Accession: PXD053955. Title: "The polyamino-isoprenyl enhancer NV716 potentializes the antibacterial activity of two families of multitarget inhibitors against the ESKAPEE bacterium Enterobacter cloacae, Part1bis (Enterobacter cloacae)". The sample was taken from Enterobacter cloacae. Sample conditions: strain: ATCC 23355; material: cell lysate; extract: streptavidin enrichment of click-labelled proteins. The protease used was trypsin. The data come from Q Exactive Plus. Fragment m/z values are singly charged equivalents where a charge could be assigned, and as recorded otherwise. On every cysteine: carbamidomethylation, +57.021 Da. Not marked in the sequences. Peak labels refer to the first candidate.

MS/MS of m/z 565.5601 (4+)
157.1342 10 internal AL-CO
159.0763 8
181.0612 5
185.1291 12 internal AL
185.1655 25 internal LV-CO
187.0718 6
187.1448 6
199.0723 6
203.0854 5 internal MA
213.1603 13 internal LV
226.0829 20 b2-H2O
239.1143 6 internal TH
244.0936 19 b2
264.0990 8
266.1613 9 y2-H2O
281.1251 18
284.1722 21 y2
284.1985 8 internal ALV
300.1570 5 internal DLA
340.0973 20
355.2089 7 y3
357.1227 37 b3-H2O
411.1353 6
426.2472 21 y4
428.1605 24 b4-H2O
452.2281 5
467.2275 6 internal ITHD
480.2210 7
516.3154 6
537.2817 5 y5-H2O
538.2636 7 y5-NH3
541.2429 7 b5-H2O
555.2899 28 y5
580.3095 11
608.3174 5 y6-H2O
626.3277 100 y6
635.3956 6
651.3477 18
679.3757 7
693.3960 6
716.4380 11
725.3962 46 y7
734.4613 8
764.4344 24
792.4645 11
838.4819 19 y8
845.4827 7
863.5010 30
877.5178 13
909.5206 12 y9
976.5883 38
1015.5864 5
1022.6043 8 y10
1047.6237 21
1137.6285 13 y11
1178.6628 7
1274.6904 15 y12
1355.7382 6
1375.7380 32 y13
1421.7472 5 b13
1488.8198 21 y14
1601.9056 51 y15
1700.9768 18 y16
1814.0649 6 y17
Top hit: ENMALVLITHDLALVAEAAHK (prob. 99%)
Modified residues: none
Formula: C100H167N27O30S
Calculated mass: 2258.2093 Da
Matched intensity: 66%
Observed mass: 2258.211 Da
Stretches of unproven order: E1-N2, M3-A4, H20-K21